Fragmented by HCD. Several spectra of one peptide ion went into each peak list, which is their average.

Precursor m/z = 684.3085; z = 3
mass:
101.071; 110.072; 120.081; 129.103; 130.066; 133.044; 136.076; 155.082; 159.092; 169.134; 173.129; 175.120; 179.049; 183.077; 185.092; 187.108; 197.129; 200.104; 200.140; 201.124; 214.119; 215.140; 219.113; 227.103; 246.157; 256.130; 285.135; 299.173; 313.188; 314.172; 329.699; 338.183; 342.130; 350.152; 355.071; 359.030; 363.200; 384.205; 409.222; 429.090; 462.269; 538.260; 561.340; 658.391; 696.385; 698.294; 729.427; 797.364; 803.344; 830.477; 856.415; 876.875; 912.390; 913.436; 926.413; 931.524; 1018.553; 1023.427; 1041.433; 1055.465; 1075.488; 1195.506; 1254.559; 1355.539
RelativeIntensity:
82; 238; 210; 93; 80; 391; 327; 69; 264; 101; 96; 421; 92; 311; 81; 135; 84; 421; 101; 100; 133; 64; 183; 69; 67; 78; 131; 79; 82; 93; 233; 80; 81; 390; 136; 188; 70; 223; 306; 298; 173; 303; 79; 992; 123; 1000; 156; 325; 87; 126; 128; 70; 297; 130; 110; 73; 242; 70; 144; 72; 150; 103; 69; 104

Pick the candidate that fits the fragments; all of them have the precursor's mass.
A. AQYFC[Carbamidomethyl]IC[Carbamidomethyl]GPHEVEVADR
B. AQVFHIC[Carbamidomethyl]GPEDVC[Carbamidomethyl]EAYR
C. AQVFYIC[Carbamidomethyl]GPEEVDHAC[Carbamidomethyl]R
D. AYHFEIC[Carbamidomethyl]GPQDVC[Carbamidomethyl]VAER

(B)
Matched b and y ions: 4 for A, 19 for B, 6 for C and 2 for D.

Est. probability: 0.99
Annotated peaks: [(175.120, "y(1)"), (338.183, "y(2)"), (409.222, "y(3)"), (538.260, "y(4)"), (698.294, "y(5)"), (797.364, "y(6)"), (912.390, "y(7)"), (1041.433, "y(8)"), (1195.506, "y(10)"), (1355.539, "y(11)"), (803.344, "y(13)^2+"), (876.875, "y(14)^2+"), (926.413, "y(15)^2+"), (200.104, "b(2)"), (299.173, "b(3)"), (696.385, "b(6)"), (856.415, "b(7)"), (913.436, "b(8)"), (1254.559, "b(11)"), (1023.427, "y(8)-H2O"), (183.077, "b(2)-NH3"), (155.082, "int. GP"), (227.103, "int. PE"), (285.135, "int. FH"), (342.130, "int. PED"), (384.205, "int. VFH"), (101.071, "imm. Q"), (110.072, "imm. H"), (120.081, "imm. F"), (133.044, "imm. C(cam)"), (136.076, "imm. Y")]